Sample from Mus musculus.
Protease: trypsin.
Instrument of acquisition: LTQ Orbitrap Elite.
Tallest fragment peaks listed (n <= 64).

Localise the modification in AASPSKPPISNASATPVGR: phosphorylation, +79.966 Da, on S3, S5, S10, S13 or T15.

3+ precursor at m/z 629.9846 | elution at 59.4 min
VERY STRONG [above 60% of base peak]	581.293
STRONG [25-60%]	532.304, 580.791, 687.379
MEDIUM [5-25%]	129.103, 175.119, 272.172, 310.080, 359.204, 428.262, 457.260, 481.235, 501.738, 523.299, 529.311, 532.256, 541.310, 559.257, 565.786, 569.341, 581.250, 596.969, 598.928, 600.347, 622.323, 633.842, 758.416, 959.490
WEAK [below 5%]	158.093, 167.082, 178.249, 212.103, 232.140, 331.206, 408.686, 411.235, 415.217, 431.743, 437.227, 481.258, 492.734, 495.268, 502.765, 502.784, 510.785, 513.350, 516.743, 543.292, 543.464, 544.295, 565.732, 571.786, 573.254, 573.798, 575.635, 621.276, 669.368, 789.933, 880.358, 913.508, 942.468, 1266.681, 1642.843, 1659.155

It sits on S3: AAS[Phospho]PSKPPISNASATPVGR. On the basis of b3 at 310.080 and y16++ at 789.933, the site that fits is S3, not S5. With the modification on S3 there is a fit to b3 at 310.080, y13++ at 633.842 and y10 at 959.490; with it on S10 there is not. A fit to y13++ at 633.842, y7 at 687.379 and y8 at 758.416 is obtained with S3 and not with S13.

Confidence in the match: 99%
Peak labels: 158.093 y1-NH3; 175.119 y1; 212.103 b3-H3PO4; 232.140 y2; 310.080 b3; 331.206 y3; 408.686 b8++; 411.235 y4-NH3; 428.262 y4; 529.311 y5; 600.347 y6; 633.842 y13++; 669.368 y7-H2O; 687.379 y7; 758.416 y8; 789.933 y16++; 942.468 y10-NH3; 959.490 y10; 1266.681 y13